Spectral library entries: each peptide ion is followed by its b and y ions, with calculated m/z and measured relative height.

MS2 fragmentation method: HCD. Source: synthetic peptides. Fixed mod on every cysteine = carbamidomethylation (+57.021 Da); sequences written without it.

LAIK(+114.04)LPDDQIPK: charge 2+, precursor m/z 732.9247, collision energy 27
"147.113","3" <y1>
"185.128","9" <b2>
"244.166","42" <y2>
"298.213","6" <b3>
"485.308","6" <y4>
"540.350","25" <b4>
"584.322","23" <y9²⁺>
"600.335","5" <y5>
"640.864","48" <y10²⁺>
"653.434","37" <b5>
"676.383","11" <y11²⁺>
"715.362","4" <y6>
"812.415","100" <y7>
"925.499","56" <y8>
"980.541","1" <b8>
"1108.600","4" <b9>
"1167.637","19" <y9>
"1221.684","14" <b10>
"1280.721","3" <y10>

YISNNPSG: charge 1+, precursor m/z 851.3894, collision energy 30
"163.071","2" <y2>
"260.124","100" <y3>
"277.155","21" <b2>
"364.187","8" <b3>
"374.167","27" <y4>
"478.230","8" <b4>
"488.210","4" <y5>
"575.242","34" <y6>
"592.273","34" <b5>
"689.325","3" <b6>

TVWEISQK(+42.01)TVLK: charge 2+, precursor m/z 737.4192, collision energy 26
"147.113","12" <y1>
"201.123","24" <b2>
"260.197","13" <y2>
"359.265","8" <y3>
"387.203","16" <b3>
"460.313","14" <y4>
"479.800","5" <y8²⁺>
"516.245","37" <b4>
"629.329","12" <b5>
"630.419","17" <y5>
"637.361","93" <y10²⁺>
"686.895","1" <y11²⁺>
"716.361","2" <b6>
"758.477","17" <y6>
"844.420","1" <b7>
"845.509","100" <y7>
"958.593","74" <y8>
"1014.525","6" <b8>
"1087.636","47" <y9>
"1115.573","1" <b9>
"1273.715","52" <y10>
"1327.726","1" <b11>

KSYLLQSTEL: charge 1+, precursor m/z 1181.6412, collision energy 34
"216.134","12" <b2>
"261.145","5" <y2>
"379.198","19" <b3>
"449.224","5" <y4>
"492.282","77" <b4>
"577.283","13" <y5>
"605.366","100" <b5>
"690.367","11" <y6>
"733.424","62" <b6>
"803.451","7" <y7>
"820.456","30" <b7>
"921.504","19" <b8>
"1050.547","27" <b9>

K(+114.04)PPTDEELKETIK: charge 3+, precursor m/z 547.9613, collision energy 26
"147.113","17" <y1>
"260.197","2" <y2>
"309.695","2" <y5²⁺>
"340.198","18" <b2>
"361.245","3" <y3>
"366.237","18" <y6²⁺>
"391.688","3" <b6²⁺>
"430.758","7" <y7²⁺>
"437.251","1" <b3>
"456.209","2" <b7²⁺>
"490.287","7" <y4>
"495.279","34" <y8²⁺>
"538.298","3" <b4>
"552.793","3" <y9²⁺>
"576.798","2" <b9²⁺>
"603.317","4" <y10²⁺>
"618.382","13" <y5>
"641.320","8" <b10²⁺>
"651.843","87" <y11²⁺>
"653.325","24" <b5>
"691.844","16" <b11²⁺>
"700.369","100" <y12²⁺>
"731.466","9" <y6>
"748.386","17" <b12²⁺>
"782.368","11" <b6>
"860.509","3" <y7>
"911.411","16" <b7>
"989.551","1" <y8>
"1024.495","6" <b8>

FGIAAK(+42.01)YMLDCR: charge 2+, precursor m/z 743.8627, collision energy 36
"175.119","17" <y1>
"205.097","19" <b2>
"318.181","25" <b3>
"335.150","100" <y2>
"389.218","8" <b4>
"450.177","14" <y3>
"563.261","15" <y4>
"694.301","33" <y5>
"857.364","83" <y6>
"1027.470","46" <y7>
"1098.507","62" <y8>
"1169.544","58" <y9>

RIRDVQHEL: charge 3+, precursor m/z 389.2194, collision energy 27
"132.102","10" <y1>
"213.650","1" <b3²⁺>
"261.145","2" <y2>
"271.164","11" <b4²⁺>
"320.698","3" <b5²⁺>
"384.727","46" <b6²⁺>
"398.203","2" <y3>
"453.257","100" <b7²⁺>
"517.778","24" <b8²⁺>
"541.320","3" <b4>
"768.448","5" <b6>

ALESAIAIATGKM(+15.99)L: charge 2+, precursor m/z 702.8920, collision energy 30
"132.102","19" <y1>
"185.128","100" <b2>
"279.137","56" <y2>
"314.171","37" <b3>
"401.203","30" <b4>
"407.232","25" <y3>
"464.254","58" <y4>
"472.240","64" <b5>
"565.301","68" <y5>
"585.324","34" <b6>
"636.339","98" <y6>
"637.345","22" <b13²⁺>
"656.361","39" <b7>
"749.423","57" <y7>
"769.445","12" <b8>
"820.460","95" <y8>
"840.483","8" <b9>
"933.544","52" <y9>
"1004.581","15" <y10>
"1091.613","29" <y11>
"1220.656","21" <y12>

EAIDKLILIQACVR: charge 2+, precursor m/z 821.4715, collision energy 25
"175.119","9" <y1>
"201.087","5" <b2>
"314.171","6" <b3>
"429.198","8" <b4>
"434.218","7" <y3>
"505.255","15" <y4>
"557.293","9" <b5>
"607.376","23" <y10²⁺>
"633.314","53" <y5>
"664.890","19" <y11²⁺>
"670.377","49" <b6>
"721.432","9" <y12²⁺>
"746.398","60" <y6>
"756.950","7" <y13²⁺>
"783.461","48" <b7>
"859.482","100" <y7>
"896.545","31" <b8>
"972.566","89" <y8>
"1009.629","23" <b9>
"1085.650","58" <y9>
"1137.688","6" <b10>

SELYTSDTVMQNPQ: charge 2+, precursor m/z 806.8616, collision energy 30
"147.076","17" <y1>
"217.082","22" <b2>
"244.129","100" <y2>
"330.166","19" <b3>
"358.172","15" <y3>
"486.231","6" <y4>
"493.229","5" <b4>
"594.277","4" <b5>
"617.271","5" <y5>
"681.309","2" <b6>
"716.340","2" <y6>
"796.336","2" <b7>
"897.384","3" <b8>
"996.452","2" <b9>

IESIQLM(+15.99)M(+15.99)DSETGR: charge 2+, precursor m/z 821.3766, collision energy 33
"175.119","10" <y1>
"232.140","26" <y2>
"243.134","100" <b2>
"330.166","89" <b3>
"333.188","37" <y3>
"443.250","7" <b4>
"462.231","14" <y4>
"479.684","10" <y8²⁺>
"536.226","6" <y9²⁺>
"549.263","57" <y5>
"571.309","12" <b5>
"600.255","9" <y10²⁺>
"656.797","4" <y11²⁺>
"664.290","30" <y6>
"684.393","3" <b6>
"700.313","3" <y12²⁺>
"811.325","39" <y7>
"958.360","52" <y8>
"1071.445","70" <y9>
"1199.503","35" <y10>
"1312.587","5" <y11>
"1399.619","11" <y12>